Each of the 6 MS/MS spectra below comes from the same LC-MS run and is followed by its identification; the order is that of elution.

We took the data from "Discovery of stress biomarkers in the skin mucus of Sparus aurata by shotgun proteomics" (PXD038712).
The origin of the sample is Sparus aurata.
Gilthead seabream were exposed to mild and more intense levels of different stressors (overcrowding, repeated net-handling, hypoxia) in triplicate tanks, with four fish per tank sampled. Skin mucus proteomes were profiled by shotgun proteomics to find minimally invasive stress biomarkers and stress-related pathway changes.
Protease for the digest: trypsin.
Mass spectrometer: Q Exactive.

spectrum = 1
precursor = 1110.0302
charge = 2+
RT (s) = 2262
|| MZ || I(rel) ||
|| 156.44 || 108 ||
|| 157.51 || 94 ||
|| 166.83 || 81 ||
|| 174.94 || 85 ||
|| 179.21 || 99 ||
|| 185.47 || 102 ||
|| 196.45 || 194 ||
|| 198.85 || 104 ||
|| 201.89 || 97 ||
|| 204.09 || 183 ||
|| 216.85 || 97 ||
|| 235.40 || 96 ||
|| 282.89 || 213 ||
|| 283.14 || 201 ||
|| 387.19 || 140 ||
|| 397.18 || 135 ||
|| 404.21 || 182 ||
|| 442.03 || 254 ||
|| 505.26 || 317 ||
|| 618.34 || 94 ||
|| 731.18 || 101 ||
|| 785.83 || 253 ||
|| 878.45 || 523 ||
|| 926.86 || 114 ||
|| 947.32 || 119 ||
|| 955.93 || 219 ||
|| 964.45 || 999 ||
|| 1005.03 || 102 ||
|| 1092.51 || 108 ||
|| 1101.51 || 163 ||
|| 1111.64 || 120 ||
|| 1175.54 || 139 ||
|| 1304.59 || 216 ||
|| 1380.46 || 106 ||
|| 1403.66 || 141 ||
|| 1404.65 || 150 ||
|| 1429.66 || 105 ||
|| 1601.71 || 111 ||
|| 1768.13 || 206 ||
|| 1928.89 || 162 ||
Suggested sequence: YKPANNQVEC[+57.0215]HPYLTQEK
Estimated probability: 90%
Chemical formula: C97H147N27O31S; Theoretical neutral mass: 2218.0477 Da; Error: -0.8 ppm; Share of listed intensity explained: 53%; Order not fixed by the main ion series: Y1-K2, P3-Q7, C10-H11, P12-Y13, Q16-K18
Explained peaks: 404.21: y3 | 505.26: y4 | 618.34: y5 | 878.45: y7 | 1175.54: y9 | 1304.59: y10 | 1403.66: y11 | 964.45: y16^2 | 1601.71: b13 | 387.19: y3-17 | 955.93: y16-17^2 | 1101.51: parent-17^2 | 283.14: int PAN | 397.18: int PANN | 1404.65: y11 isotope

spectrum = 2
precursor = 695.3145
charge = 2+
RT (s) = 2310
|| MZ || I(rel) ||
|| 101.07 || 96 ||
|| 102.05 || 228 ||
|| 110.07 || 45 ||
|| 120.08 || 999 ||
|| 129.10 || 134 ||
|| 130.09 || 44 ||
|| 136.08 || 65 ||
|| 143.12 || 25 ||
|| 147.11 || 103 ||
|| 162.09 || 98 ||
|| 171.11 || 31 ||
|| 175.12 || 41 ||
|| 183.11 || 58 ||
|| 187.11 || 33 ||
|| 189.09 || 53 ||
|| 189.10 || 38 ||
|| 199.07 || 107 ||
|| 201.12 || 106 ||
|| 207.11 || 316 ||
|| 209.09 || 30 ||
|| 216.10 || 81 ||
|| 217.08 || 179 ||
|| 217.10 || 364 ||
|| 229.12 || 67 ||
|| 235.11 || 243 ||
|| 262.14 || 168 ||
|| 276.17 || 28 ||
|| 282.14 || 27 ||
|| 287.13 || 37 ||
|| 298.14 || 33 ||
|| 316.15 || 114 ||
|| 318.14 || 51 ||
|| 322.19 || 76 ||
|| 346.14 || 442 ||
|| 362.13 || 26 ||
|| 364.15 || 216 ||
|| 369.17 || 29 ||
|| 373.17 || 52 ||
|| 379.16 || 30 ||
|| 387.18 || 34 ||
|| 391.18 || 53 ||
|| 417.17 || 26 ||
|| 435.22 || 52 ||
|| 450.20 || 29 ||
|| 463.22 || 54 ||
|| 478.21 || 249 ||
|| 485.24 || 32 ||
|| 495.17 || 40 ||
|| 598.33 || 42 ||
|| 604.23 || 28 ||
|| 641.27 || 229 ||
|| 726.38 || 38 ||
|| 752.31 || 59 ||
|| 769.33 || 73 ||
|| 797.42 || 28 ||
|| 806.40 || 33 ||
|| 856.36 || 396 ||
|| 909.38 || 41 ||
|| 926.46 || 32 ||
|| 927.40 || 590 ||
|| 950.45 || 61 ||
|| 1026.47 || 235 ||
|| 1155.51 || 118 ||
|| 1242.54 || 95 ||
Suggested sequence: FSEVASQYSEDK
Estimated probability: 99%
Chemical formula: C60H88N14O24; Theoretical neutral mass: 1388.6096 Da; Error: +3.5 ppm; Share of listed intensity explained: 88%; Order not fixed by the main ion series: none
Explained peaks: 147.11: y1 | 262.14: y2 | 391.18: y3 | 478.21: y4 | 641.27: y5 | 769.33: y6 | 856.36: y7 | 927.40: y8 | 1026.47: y9 | 1155.51: y10 | 1242.54: y11 | 235.11: b2 | 364.15: b3 | 463.22: b4 | 129.10: y1-18 | 130.09: y1-17 | 373.17: y3-18 | 752.31: y6-17 | 909.38: y8-18 | 217.10: b2-18 | 346.14: b3-18 | 207.11: a2 | 435.22: a4 | 143.12: int VA-28 | 171.11: int VA | 189.09: int SE-28 | 199.07: int SE-18 | 201.12: int EV-28 | 216.10: int SQ | 217.08: int SE | 229.12: int EV | 287.13: int ASQ | 298.14: int SEV-18 | 316.15: int SEV | 379.16: int SQY | 387.18: int SEVA | 450.20: int ASQY | 495.17: int YSED | 101.07: imm Q | 102.05: imm E | 120.08: imm F | 136.08: imm Y

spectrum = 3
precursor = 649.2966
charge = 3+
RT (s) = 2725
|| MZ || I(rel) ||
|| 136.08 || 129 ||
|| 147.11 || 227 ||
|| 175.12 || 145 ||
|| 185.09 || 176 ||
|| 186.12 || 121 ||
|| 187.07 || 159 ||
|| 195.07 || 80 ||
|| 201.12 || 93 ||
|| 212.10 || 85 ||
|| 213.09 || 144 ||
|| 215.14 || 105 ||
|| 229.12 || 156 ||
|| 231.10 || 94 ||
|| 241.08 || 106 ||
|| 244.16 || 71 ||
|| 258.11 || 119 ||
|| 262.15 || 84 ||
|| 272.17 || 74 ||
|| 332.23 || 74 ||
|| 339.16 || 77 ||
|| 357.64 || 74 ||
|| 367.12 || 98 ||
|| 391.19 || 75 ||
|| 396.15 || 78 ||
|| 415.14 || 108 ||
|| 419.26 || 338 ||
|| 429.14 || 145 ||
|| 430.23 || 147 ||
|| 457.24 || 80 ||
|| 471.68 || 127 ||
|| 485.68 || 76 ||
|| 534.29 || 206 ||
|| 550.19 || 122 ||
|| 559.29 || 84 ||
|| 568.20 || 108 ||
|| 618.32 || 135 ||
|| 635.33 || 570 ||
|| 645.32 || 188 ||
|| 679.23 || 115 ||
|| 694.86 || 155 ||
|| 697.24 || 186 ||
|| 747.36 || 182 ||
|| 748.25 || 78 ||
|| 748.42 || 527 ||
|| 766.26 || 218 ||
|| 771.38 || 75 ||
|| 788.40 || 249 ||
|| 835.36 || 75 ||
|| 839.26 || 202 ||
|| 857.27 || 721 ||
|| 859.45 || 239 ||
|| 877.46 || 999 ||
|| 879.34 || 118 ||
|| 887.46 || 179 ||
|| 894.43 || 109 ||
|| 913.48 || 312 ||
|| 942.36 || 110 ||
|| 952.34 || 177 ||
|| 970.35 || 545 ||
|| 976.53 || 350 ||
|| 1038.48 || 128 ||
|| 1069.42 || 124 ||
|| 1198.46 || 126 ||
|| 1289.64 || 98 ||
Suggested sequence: EEHGDEC[+57.0215]LVELTDSGKK
Estimated probability: 99%
Chemical formula: C79H128N22O33S; Theoretical neutral mass: 1944.8735 Da; Error: -2.8 ppm; Share of listed intensity explained: 64%; Order not fixed by the main ion series: E1-H3, G15-K16
Explained peaks: 147.11: y1 | 332.23: y3 | 419.26: y4 | 534.29: y5 | 635.33: y6 | 748.42: y7 | 877.46: y8 | 976.53: y9 | 747.36: y13^2 | 396.15: b3 | 568.20: b5 | 697.24: b6 | 857.27: b7 | 429.14: b7^2 | 970.35: b8 | 485.68: b8^2 | 1069.42: b9 | 1198.46: b10 | 859.45: y8-18 | 430.23: y8-18^2 | 241.08: b2-18 | 550.19: b5-18 | 679.23: b6-18 | 839.26: b7-18 | 952.34: b8-18 | 231.10: a2 | 942.36: a8 | 186.12: int GK | 201.12: int VE-28 | 215.14: int LT | 229.12: int VE

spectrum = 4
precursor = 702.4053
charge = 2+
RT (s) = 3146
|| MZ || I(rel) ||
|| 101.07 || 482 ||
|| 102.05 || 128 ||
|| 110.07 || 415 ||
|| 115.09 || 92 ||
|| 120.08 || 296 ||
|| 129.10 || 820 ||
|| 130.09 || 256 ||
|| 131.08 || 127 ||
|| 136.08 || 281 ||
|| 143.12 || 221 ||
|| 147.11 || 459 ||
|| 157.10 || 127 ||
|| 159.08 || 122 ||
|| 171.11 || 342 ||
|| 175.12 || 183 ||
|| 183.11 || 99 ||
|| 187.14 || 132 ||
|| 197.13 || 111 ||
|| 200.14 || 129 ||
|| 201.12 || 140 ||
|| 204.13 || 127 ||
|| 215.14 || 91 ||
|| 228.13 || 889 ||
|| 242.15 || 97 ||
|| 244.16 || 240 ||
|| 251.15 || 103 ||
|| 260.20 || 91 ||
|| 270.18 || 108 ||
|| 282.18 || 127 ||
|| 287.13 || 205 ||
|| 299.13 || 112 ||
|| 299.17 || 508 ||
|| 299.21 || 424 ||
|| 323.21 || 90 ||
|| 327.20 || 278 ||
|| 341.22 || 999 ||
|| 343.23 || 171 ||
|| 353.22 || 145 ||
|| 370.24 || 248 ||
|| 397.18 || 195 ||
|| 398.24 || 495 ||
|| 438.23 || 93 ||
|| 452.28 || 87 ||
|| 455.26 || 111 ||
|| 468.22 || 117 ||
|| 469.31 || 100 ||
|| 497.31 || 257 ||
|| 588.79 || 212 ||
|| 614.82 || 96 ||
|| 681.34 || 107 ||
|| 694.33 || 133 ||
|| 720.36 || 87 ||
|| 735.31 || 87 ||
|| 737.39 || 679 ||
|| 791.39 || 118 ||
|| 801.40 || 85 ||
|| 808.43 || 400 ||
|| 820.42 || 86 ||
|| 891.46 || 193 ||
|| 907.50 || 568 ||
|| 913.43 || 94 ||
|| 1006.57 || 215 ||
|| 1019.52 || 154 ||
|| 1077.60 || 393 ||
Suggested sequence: VAGVAVVAPNANPPK
Estimated probability: 99%
Chemical formula: C63H106N18O18; Theoretical neutral mass: 1402.7932 Da; Error: +2.0 ppm; Share of listed intensity explained: 64%; Order not fixed by the main ion series: V1-A2, P9-A11
Explained peaks: 147.11: y1 | 244.16: y2 | 341.22: y3 | 455.26: y4 | 737.39: y7 | 808.43: y8 | 907.50: y9 | 1006.57: y10 | 1077.60: y11 | 171.11: b2 | 228.13: b3 | 327.20: b4 | 398.24: b5 | 497.31: b6 | 129.10: y1-18 | 130.09: y1-17 | 323.21: y3-18 | 438.23: y4-17 | 720.36: y7-17 | 143.12: a2 | 200.14: a3 | 299.21: a4 | 370.24: a5 | 469.31: a6 | 157.10: int GV | 270.18: int VAV | 299.17: int AGVA | 397.18: int PNAN

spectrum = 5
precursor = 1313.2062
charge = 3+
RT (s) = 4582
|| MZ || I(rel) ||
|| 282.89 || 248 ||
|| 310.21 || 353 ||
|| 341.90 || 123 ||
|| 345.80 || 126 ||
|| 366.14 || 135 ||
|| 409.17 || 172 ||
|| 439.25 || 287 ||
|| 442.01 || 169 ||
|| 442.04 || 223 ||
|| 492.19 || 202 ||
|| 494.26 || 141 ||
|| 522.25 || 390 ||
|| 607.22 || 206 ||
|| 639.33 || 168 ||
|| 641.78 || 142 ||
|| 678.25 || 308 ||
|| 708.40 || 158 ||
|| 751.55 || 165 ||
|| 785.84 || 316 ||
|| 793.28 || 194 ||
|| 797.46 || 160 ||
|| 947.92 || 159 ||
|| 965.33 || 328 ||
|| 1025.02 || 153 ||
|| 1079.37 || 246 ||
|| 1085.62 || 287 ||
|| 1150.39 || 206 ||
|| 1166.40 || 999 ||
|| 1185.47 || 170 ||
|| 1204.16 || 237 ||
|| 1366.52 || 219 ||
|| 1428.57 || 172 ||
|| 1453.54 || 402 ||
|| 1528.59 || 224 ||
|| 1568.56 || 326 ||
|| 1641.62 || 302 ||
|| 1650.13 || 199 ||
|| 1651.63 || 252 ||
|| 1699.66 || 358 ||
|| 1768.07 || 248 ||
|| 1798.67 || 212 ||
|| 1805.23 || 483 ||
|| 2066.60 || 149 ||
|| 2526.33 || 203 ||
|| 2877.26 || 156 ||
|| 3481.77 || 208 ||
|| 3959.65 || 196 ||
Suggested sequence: EAEPLVEDAEATSHTDAGDTTTQDSSISNGDDADDDDK
Estimated probability: 90%
Chemical formula: C154H237N43O78; Theoretical neutral mass: 3936.5901 Da; Error: +1.7 ppm; Share of listed intensity explained: 49%; Order not fixed by the main ion series: E1-L5, E7-Q23, S26-I27, G30-D31, D35-K38
Explained peaks: 492.19: y4 | 607.22: y5 | 678.25: y6 | 793.28: y7 | 965.33: y9 | 1079.37: y10 | 1166.40: y11 | 1366.52: y13 | 1453.54: y14 | 1568.56: y15 | 1650.13: y32^2 | 1699.66: y33^2 | 639.33: b6 | 1641.62: y32-17^2 | 409.17: b4-18 | 522.25: b5-18 | 310.21: int PLV | 439.25: int EPLV

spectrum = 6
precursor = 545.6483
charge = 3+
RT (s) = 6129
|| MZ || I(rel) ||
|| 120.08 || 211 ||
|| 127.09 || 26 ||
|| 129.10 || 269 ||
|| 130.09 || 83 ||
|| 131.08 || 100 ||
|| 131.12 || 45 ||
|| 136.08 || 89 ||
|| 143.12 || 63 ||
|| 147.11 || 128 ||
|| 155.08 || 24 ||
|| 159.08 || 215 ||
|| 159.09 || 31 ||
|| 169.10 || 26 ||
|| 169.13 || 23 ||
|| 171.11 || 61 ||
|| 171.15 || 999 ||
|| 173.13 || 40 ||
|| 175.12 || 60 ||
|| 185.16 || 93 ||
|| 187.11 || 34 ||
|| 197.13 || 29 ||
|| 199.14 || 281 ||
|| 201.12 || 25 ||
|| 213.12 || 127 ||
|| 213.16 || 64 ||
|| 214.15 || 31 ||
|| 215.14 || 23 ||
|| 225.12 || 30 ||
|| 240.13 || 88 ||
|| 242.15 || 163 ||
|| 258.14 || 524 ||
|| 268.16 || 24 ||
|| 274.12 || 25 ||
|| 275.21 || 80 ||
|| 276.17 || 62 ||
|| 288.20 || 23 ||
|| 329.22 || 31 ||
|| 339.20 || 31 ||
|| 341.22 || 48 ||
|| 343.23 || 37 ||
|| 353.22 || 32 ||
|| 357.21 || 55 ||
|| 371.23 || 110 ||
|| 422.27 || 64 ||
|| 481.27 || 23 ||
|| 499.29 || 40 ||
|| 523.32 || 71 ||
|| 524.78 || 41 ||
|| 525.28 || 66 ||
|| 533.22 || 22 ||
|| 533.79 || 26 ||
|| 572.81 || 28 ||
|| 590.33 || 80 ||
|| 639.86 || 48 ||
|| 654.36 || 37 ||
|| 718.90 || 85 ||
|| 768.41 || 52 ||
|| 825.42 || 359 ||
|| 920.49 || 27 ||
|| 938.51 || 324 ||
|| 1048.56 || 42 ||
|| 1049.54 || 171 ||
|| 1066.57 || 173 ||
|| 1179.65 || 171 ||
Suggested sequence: VVSAVLQLGNMTFKK
Estimated probability: 99%
Chemical formula: C74H127N19O20S; Theoretical neutral mass: 1633.9225 Da; Error: +0.3 ppm; Share of listed intensity explained: 88%; Order not fixed by the main ion series: S3-A4
Explained peaks: 147.11: y1 | 275.21: y2 | 422.27: y3 | 523.32: y4 | 654.36: y5 | 768.41: y6 | 825.42: y7 | 938.51: y8 | 1066.57: y9 | 533.79: y9^2 | 1179.65: y10 | 590.33: y10^2 | 639.86: y11^2 | 718.90: y13^2 | 199.14: b2 | 357.21: b4 | 129.10: y1-18 | 130.09: y1-17 | 920.49: y8-18 | 1048.56: y9-18 | 1049.54: y9-17 | 524.78: y9-18^2 | 525.28: y9-17^2 | 268.16: b3-18 | 339.20: b4-18 | 171.15: a2 | 329.22: a4 | 131.08: int SA-28 | 143.12: int AV-28 | 159.08: int SA | 169.10: int VS-18 | 171.11: int AV | 185.16: int VL-28 | 187.11: int VS | 213.16: int VL | 214.15: int LQ-28 | 240.13: int VSA-18 | 242.15: int LQ | 258.14: int VSA | 276.17: int FK | 341.22: int VLQ | 371.23: int SAVL | 120.08: imm F